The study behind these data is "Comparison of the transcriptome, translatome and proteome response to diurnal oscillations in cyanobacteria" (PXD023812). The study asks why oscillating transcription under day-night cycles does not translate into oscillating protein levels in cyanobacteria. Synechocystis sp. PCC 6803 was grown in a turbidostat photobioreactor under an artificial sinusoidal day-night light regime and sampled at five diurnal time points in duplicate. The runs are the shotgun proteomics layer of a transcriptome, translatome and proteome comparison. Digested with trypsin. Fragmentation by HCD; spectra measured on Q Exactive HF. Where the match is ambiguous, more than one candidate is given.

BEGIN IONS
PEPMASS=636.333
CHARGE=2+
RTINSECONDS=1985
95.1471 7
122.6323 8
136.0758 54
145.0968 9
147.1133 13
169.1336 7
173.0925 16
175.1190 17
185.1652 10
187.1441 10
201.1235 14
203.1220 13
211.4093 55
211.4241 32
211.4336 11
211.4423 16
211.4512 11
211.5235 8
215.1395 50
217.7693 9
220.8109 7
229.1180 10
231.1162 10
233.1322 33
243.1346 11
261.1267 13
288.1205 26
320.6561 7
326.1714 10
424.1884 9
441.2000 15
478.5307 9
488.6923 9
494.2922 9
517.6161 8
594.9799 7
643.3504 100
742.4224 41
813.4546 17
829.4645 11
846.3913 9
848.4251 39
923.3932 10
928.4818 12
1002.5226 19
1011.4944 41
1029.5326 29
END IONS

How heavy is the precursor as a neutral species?
M = (m/z − 1.00728) × 2 = 1270.651 Da.

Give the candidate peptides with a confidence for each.
ELTDAVGGGVTPR
Estimated confidence: confident, 99%
Alternative assignments: none found

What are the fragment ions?
y1 175.1190
a2 215.1395
b2 243.1346
int(TDA) 288.1205
b3-H2O 326.1714
b4-H2O 441.2000
y7 643.3504
y8 742.4224
y9 813.4546
y10 928.4818
y11 1029.5326